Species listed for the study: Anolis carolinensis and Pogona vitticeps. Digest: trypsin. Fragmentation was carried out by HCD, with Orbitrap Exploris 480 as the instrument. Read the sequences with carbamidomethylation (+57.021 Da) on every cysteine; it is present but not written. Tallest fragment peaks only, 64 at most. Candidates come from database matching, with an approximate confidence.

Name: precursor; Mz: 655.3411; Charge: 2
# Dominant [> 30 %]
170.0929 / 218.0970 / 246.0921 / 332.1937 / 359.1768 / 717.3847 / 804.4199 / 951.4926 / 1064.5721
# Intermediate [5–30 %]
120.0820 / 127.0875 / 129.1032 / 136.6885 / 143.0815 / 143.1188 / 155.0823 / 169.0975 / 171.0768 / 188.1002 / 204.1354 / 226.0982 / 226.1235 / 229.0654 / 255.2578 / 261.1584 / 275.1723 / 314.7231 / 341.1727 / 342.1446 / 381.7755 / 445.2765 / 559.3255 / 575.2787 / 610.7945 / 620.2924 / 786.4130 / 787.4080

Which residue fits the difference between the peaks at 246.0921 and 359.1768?
The observed gap, 113.0847, agrees with the residue mass of leucine or isoleucine (L/I), 113.0841.

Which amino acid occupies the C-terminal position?
Lysine, symbol K.

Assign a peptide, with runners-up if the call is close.
NMLFSGTNIGAGK [90%]

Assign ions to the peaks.
y2 at 204.1354 | y3 at 275.1723 | y4 at 332.1937 | y5 at 445.2765 | y6 at 559.3255 | y8 at 717.3847 | y9 at 804.4199 | y10 at 951.4926 | y11 at 1064.5721 | b2 at 246.0921 | b3 at 359.1768 | y1-H2O at 129.1032 | y9-H2O at 786.4130 | y9-NH3 at 787.4080 | b2-NH3 at 229.0654 | b3-NH3 at 342.1446 | a2 at 218.0970 | int(LF) at 261.1584 | imm F at 120.0820

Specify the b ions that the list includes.
b2 and b3.

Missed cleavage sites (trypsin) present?
Zero missed sites.